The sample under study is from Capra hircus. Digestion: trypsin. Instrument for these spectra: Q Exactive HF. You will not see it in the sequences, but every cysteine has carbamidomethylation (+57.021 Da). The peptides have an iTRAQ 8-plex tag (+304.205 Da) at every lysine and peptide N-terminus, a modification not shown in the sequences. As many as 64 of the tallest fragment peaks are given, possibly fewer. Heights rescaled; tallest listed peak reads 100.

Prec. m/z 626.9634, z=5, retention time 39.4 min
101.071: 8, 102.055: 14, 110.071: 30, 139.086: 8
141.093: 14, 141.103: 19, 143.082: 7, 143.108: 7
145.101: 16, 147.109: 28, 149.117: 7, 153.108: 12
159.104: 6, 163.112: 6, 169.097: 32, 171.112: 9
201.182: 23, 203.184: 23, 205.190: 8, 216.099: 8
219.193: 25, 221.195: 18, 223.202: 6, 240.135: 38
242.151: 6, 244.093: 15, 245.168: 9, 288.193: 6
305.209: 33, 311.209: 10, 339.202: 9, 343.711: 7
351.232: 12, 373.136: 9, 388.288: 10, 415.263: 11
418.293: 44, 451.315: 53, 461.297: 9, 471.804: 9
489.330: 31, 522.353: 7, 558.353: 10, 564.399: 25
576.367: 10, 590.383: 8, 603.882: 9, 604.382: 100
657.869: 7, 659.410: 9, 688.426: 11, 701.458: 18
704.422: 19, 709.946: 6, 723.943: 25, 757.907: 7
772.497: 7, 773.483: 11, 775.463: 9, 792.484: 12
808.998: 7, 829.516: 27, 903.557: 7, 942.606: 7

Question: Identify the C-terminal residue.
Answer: Lysine [K].

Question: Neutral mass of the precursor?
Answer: It comes to 3129.781 Da, via (m/z − 1.00728) × 5.

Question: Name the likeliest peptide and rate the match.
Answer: LASQAKPAAVAAENEEIGAHIK (confidence 0.99)

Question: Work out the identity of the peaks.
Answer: [(451.315, "y1 +K"), (564.399, "y2 +I"), (701.458, "y3 +H"), (351.232, "y3(2+)"), (772.497, "y4 +A"), (829.516, "y5 +G"), (415.263, "y5(2+)"), (942.606, "y6 +I"), (471.804, "y6(2+)"), (657.869, "y9(2+) +NEE"), (757.907, "y11(2+) +AE"), (418.293, "b1 +L"), (489.330, "b2 +A"), (576.367, "b3 +S"), (704.422, "b4 +Q"), (775.463, "b5 +A"), (604.382, "b6(2+) +K"), (688.426, "b8(2+) +PA"), (723.943, "b9(2+) +A"), (773.483, "b10(2+) +V"), (808.998, "b11(2+) +A"), (558.353, "b3-H2O"), (141.103, "int. PA-CO"), (143.082, "int. AA"), (169.097, "int. PA"), (171.112, "int. AV"), (216.099, "int. SQ"), (240.135, "int. PAA"), (242.151, "int. AAV"), (244.093, "int. EN"), (339.202, "int. PAAV"), (373.136, "int. ENE"), (101.071, "immonium Q"), (102.055, "immonium E"), (110.071, "immonium H")]

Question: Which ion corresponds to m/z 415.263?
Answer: You are looking at y5(2+) at m/z 415.263, which corresponds to the last 5 residues (GAHIK), charge 2+.

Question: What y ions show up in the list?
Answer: y1, y2, y3, y4, y5, y6, y9 and y11.